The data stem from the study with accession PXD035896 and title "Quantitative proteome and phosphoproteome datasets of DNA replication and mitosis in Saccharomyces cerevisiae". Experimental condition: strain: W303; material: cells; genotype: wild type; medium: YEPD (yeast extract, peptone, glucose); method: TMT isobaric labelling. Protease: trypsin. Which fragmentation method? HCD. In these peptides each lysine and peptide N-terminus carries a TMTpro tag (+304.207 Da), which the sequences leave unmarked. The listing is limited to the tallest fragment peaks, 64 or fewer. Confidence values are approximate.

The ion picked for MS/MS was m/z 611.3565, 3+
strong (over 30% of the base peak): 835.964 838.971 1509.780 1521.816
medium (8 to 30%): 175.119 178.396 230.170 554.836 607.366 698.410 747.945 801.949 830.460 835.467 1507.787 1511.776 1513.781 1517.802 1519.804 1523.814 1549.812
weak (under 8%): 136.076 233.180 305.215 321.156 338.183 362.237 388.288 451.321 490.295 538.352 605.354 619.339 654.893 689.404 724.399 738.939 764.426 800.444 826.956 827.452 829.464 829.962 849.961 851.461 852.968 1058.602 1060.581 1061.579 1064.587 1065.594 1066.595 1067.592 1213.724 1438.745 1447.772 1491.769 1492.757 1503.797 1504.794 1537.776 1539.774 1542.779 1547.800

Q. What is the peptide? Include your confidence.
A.
#1 GQEGKISSVYR (0.99)

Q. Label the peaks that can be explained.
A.
136.08 → Imm-Y
175.12 → y1+
305.22 → intact tag
321.16 → y2-NH3+
338.18 → y2+
362.24 → b1+
490.30 → b2+
554.84 → b5++
605.35 → parent-H2O+++
607.37 → y8++
619.34 → b3+
654.89 → b7++
689.40 → b8-H2O++
698.41 → b8++
724.40 → y6+
738.94 → b9-H2O++
747.95 → b9++
1213.72 → y8+

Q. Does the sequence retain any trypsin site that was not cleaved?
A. The number of missed sites is 1: after K5.

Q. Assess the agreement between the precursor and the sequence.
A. We calculate m/z 611.3556, so the error is +1.5 ppm.

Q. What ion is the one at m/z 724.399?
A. For m/z 724.399, the assignment is y6+: the last 6 residues (ISSVYR), charge 1+.

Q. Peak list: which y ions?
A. y1, y2, y6 and y8.